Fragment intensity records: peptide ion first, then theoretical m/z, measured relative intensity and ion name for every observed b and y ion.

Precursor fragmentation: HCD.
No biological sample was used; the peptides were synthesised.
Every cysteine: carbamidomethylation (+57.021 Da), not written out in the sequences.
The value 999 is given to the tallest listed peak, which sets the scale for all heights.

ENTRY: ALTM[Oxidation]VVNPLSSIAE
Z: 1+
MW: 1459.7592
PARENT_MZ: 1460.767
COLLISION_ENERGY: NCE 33
peak_mz,rel. int.,ion
185.128,60,b2+
219.098,60,y2+
286.176,150,b3+
332.182,10,y3+
433.212,529,b4+
506.246,40,y5+
532.280,999,b5+
631.348,579,b6+
716.383,440,y7+
745.391,300,b7+
830.425,40,y8+
842.444,100,b8+
955.528,100,b9+
1042.560,30,b10+
END

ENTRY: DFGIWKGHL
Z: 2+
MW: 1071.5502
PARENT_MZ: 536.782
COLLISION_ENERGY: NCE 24
peak_mz,rel. int.,ion
132.102,110,y1+
263.103,340,b2+
269.161,60,y2+
320.124,769,b3+
320.682,20,y5++
326.182,180,y3+
377.224,80,y6++
405.735,779,y7++
433.208,220,b4+
454.277,180,y4+
471.235,749,b8++
479.269,829,y8++
619.287,60,b5+
640.357,999,y5+
753.441,120,y6+
804.404,40,b7+
810.462,629,y7+
941.463,90,b8+
END

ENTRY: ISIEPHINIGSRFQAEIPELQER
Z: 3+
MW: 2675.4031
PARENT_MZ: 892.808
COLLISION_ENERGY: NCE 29
peak_mz,rel. int.,ion
175.119,68,y1+
201.123,136,b2+
314.207,45,b3+
386.203,23,y6++
443.250,91,b4+
545.304,45,y4+
677.362,45,b6+
732.902,45,b13++
771.400,182,y6+
790.446,68,b7+
830.426,182,y14++
884.484,68,y7+
886.968,45,y15++
896.971,45,b16++
943.990,386,y16++
953.513,45,b17++
1000.532,295,y17++
1017.573,23,b9+
1066.560,45,b19++
1069.061,136,y18++
1084.563,45,y9+
1117.587,999,y19++
1182.109,136,y20++
1238.651,45,y21++
1282.167,23,y22++
END

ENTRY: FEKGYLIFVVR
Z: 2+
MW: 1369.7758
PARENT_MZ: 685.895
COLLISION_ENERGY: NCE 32
peak_mz,rel. int.,ion
175.119,120,y1+
274.187,50,y2+
277.118,130,b2+
373.256,50,y3+
405.213,30,b3+
462.235,80,b4+
520.324,230,y4+
547.840,679,y9++
612.361,70,y10++
625.298,60,b5+
633.408,310,y5+
738.382,40,b6+
746.492,350,y6+
851.466,20,b7+
909.556,240,y7+
966.577,999,y8+
1094.672,250,y9+
1223.715,20,y10+
END

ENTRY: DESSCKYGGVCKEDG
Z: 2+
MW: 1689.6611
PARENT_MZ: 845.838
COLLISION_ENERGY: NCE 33
peak_mz,rel. int.,ion
245.077,999,b2+
332.109,240,b3+
448.204,599,y4+
608.234,579,y5+
636.771,140,y11++
680.287,220,y12++
686.287,130,b12++
707.303,110,y6+
723.803,340,y13++
750.808,480,b13++
788.324,210,y14++
808.322,480,b14++
821.346,480,y8+
870.330,350,b7+
927.351,130,b8+
984.409,500,y9+
1083.441,400,b10+
1112.504,310,y10+
END

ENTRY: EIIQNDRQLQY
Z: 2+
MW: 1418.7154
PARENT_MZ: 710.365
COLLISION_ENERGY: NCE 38
peak_mz,rel. int.,ion
182.081,390,y1+
243.134,999,b2+
310.140,110,y2+
356.218,40,b3+
423.224,10,y3+
484.277,20,b4+
707.383,440,y5+
713.346,20,b6+
822.410,250,y6+
869.448,300,b7+
936.453,789,y7+
997.506,280,b8+
1064.512,939,y8+
1110.590,150,b9+
1177.596,629,y9+
1238.649,30,b10+
END

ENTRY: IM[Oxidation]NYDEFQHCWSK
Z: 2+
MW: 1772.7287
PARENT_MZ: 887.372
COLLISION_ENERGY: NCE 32
peak_mz,rel. int.,ion
147.113,210,y1+
234.145,490,y2+
261.127,999,b2+
375.170,450,b3+
420.224,420,y3+
538.233,130,b4+
580.255,849,y4+
653.260,80,b5+
700.290,200,y10++
717.314,909,y5+
757.312,230,y11++
830.830,370,y12++
845.372,290,y6+
929.371,50,b7+
992.441,519,y7+
1121.483,509,y8+
1236.510,879,y9+
1399.574,490,y10+
1513.616,639,y11+
END

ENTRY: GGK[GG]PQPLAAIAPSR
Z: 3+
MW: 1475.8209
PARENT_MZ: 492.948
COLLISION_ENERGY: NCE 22
peak_mz,rel. int.,ion
115.050,10,b2+
175.119,10,y1+
180.106,30,y3++
215.624,30,y4++
272.166,80,y5++
291.653,90,b5++
307.685,60,y6++
340.180,360,b6++
343.203,40,y7++
357.188,230,b3+
359.204,500,y3+
396.722,270,b7++
430.241,829,y4+
432.240,480,b8++
448.272,220,y9++
467.759,450,b9++
524.301,140,b10++
543.325,589,y5+
559.819,70,b11++
560.827,100,y11++
582.299,559,b5+
614.362,609,y6+
679.352,50,b6+
685.399,999,y7+
710.407,10,y13++
792.436,110,b7+
798.483,50,y8+
863.473,140,b8+
895.536,60,y9+
934.510,260,b9+
1047.595,20,b10+
END

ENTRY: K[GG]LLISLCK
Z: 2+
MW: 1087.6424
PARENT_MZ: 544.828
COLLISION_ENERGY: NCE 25
peak_mz,rel. int.,ion
147.113,230,y1+
307.143,240,y2+
356.229,420,b2+
420.228,140,y3+
469.313,390,b3+
507.260,739,y4+
582.397,350,b4+
620.344,559,y5+
733.428,999,y6+
782.513,200,b6+
846.512,170,y7+
942.544,160,b7+
END

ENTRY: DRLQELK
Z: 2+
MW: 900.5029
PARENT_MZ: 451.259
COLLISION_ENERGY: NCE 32
peak_mz,rel. int.,ion
147.113,480,y1+
257.143,70,b4++
260.197,210,y2+
272.135,60,b2+
321.664,40,b5++
385.219,60,b3+
389.239,20,y3+
393.745,160,y6++
513.278,240,b4+
517.298,10,y4+
630.382,40,y5+
642.321,999,b5+
755.405,300,b6+
END

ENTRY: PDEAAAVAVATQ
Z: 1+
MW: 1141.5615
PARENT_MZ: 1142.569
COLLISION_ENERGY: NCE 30
peak_mz,rel. int.,ion
147.076,160,y1+
213.087,140,b2+
342.130,410,b3+
413.167,350,b4+
484.204,549,b5+
555.241,929,b6+
654.309,549,b7+
725.346,609,b8+
824.415,140,b9+
996.500,999,b11+
1045.516,509,y11+
END